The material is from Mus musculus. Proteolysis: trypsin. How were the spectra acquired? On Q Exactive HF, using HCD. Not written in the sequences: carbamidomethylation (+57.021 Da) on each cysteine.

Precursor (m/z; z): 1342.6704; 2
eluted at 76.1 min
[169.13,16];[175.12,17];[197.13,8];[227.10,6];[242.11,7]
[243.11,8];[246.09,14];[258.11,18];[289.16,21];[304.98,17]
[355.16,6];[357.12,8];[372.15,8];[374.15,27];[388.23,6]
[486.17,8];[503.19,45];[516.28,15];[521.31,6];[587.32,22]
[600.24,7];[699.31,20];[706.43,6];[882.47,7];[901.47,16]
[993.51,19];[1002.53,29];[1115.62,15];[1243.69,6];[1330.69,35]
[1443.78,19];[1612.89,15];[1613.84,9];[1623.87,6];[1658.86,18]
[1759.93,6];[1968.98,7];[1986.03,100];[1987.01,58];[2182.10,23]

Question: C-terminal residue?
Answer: Arginine, i.e. R.

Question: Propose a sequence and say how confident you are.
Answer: MNQEPVPETSQLSQLTSNLAQVNR
Probability correct: 0.90

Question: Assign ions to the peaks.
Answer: 169.13 = int(PV-CO) | 175.12 = y1 | 197.13 = int(PV) | 227.10 = int(EP) | 243.11 = int(NQ) | 246.09 = b2 | 258.11 = int(QE) | 289.16 = y2 | 355.16 = int(QEP) | 357.12 = b3-NH3 | 372.15 = int(NQE) | 374.15 = b3 | 388.23 = y3 | 486.17 = b4-NH3 | 503.19 = b4 | 516.28 = y4 | 587.32 = y5 | 600.24 = b5 | 699.31 = b6 | 901.47 = y8 | 993.51 = y18²⁺ | 1002.53 = y9 | 1115.62 = y10 | 1243.69 = y11 | 1330.69 = y12 | 1443.78 = y13 | 1658.86 = y15 | 1759.93 = y16 | 1968.98 = y18-NH3 | 1986.03 = y18 | 2182.10 = y20

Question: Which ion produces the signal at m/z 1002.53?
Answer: At m/z 1002.53 the ion is y9, which denotes the last 9 residues (TSNLAQVNR), charge 1+.

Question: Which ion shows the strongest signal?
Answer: Peak m/z 1986.03 -> y18: the last 18 residues (PETSQLSQLTSNLAQVNR), charge 1+.

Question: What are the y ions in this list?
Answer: y1, y2, y3, y4, y5, y8, y9, y10, y11, y12, y13, y15, y16, y18 and y20.